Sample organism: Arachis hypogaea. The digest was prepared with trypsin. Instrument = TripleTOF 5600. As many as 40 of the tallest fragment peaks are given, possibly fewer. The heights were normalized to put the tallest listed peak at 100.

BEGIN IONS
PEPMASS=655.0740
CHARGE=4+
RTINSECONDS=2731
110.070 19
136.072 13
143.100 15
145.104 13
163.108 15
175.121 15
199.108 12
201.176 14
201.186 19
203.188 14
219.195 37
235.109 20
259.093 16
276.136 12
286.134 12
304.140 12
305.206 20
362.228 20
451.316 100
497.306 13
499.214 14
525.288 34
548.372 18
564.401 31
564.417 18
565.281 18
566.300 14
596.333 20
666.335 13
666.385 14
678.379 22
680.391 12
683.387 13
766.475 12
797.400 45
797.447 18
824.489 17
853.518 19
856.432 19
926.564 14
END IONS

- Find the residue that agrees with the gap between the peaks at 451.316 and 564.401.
  Taking the difference yields 113.085, in agreement with leucine or isoleucine (L/I), residue mass 113.084.

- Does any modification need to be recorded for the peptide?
  Yes, namely an iTRAQ 8-plex tag on the N-terminus and an iTRAQ 8-plex tag on K19.

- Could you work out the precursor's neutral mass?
  2616.267 Da [(m/z − 1.00728) × 4].

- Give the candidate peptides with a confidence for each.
  [+304.2054]-GYASNPTSFSSDFVSAMIK[+304.2054]
Assignment confidence: confident

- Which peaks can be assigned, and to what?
  286.134 internal-PTS, 305.206 cleaved tag, 362.228 b1, 451.316 y1, 497.306 a2, 525.288 b2, 564.401 y2, 596.333 b3, 683.387 b4, 766.475 y4, 797.400 b5, 853.518 y5

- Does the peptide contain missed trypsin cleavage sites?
  No.